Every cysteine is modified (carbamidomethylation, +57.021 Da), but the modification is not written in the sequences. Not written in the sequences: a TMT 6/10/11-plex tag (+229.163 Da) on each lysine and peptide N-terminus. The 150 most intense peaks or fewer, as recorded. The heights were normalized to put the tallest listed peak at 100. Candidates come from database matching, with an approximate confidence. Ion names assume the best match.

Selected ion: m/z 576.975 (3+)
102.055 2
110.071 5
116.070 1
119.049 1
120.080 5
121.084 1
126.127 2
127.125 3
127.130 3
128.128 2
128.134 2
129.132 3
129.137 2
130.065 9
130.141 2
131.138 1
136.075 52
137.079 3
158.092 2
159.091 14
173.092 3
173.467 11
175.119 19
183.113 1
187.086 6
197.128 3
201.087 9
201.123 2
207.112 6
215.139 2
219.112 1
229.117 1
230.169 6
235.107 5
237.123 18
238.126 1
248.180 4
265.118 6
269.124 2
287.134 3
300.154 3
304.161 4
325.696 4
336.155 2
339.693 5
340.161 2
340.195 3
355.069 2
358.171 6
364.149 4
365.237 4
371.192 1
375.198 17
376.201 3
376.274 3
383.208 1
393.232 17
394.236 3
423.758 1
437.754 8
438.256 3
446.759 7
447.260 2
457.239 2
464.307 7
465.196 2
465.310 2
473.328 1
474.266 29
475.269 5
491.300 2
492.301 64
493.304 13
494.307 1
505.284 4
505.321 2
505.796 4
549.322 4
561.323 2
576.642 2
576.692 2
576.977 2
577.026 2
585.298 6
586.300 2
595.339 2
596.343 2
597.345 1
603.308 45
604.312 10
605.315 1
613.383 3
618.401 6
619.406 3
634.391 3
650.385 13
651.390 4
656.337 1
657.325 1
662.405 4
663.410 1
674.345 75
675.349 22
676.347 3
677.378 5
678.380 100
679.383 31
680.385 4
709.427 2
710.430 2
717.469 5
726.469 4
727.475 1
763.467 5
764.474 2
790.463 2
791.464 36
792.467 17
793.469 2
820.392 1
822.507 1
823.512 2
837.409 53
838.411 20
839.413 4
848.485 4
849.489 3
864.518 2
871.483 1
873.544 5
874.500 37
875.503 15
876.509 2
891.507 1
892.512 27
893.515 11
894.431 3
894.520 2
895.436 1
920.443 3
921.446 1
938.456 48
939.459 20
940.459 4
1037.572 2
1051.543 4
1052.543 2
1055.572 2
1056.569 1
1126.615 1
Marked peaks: immonium E at 102.055 | reporter ion at 126.127 | reporter ion at 127.125 | reporter ion at 127.130 | reporter ion at 128.128 | reporter ion at 128.134 | reporter ion at 129.132 | reporter ion at 129.137 | reporter ion at 130.141 | reporter ion at 131.138 | immonium Y at 136.075 | immonium Y isotope at 137.079 | y1-NH3 at 158.092 | immonium W at 159.091 | internal-AE-CO at 173.092 | y1 at 175.119 | internal-IT-H2O at 197.128 | internal-AE at 201.087 | internal-EV-CO at 201.123 | internal-YA-CO at 207.112 | internal-IT at 215.139 | internal-EV at 229.117 | tag ion at 230.169 | internal-YA at 235.107 | internal-TY-CO at 237.123 | internal-TY-CO isotope at 238.126 | internal-TY at 265.118 | y2-NH3 at 287.134 | internal-AEV at 300.154 | y2 at 304.161 | internal-TYA at 336.155 | y3-NH3 at 358.171 | internal-YAE at 364.149 | a1 at 365.237 | internal-AEVA at 371.192 | y3 at 375.198 | y3 isotope at 376.201 | b1 at 393.232 | b1 isotope at 394.236 | y4-NH3 at 457.239 | a2 at 464.307 | internal-TYAE at 465.196 | a2 isotope at 465.310 | y4 at 474.266 | y4 isotope at 475.269 | b2 at 492.301 | b2 isotope at 493.304 | b2 2nd isotope at 494.307 | parent+++ at 576.977 | y5-H2O at 585.298 | y5-H2O isotope at 586.300 | y5 at 603.308 | y5 isotope at 604.312 | y5 2nd isotope at 605.315 | a3 at 650.385 | a3 isotope at 651.390 | y6-H2O at 656.337 | y6-NH3 at 657.325 | y6 at 674.345 | y6 isotope at 675.349 | y6 2nd isotope at 676.347 | b3 at 678.380 | b3 isotope at 679.383 | b3 2nd isotope at 680.385 | a4 at 763.467 | a4 isotope at 764.474 | b4 at 791.464 | b4 isotope at 792.467 | b4 2nd isotope at 793.469 | y7 at 837.409 | y7 isotope at 838.411 | y7 2nd isotope at 839.413 | a5 at 864.518 | b5-H2O at 874.500 | b5-H2O isotope at 875.503 | b5-H2O 2nd isotope at 876.509 | b5 at 892.512 | b5 isotope at 893.515 | b5 2nd isotope at 894.520 | y8-H2O at 920.443 | y8-H2O isotope at 921.446 | y8 at 938.456 | y8 isotope at 939.459 | y8 2nd isotope at 940.459 | b6-H2O at 1037.572 | y9 at 1051.543 | y9 isotope at 1052.543 | b6 at 1055.572 | b6 isotope at 1056.569 | b7 at 1126.615
Best hit: YVWITYAEVAER
Conf.: firm
Elemental formula: C79[13C]4H122N17[15N]O22
Bond coverage: 11 of 11
From protein: Long-chain fatty acid CoA ligase-like protein (CTHT_0008560, G0S032)
Location: 95-106
Precursor neutral mass: 1727.903 Da
Order taken from the database: none
Probable second peptide in the scan: NVVALFHVLEK, charge 3, m/z 576.36; its peaks: y1 at 376.274 | y2 at 505.321 | b4 at 613.383 | y3 at 618.401 | y4 at 717.469 | b5 at 726.469 | b6 at 873.544

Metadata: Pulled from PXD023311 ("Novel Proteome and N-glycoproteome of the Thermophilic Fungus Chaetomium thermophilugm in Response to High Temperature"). Species: Thermochaetoides thermophila. Experimental condition: strain: CGMCC 3.17990; material: mycelium; medium: CCM medium; time: 3 days growth; temperature: 30, 50 and 55 °C mixed in one TMT set; fraction: 8. The proteins had been digested by trypsin. Note that the data were acquired on Q Exactive Plus with HCD fragmentation.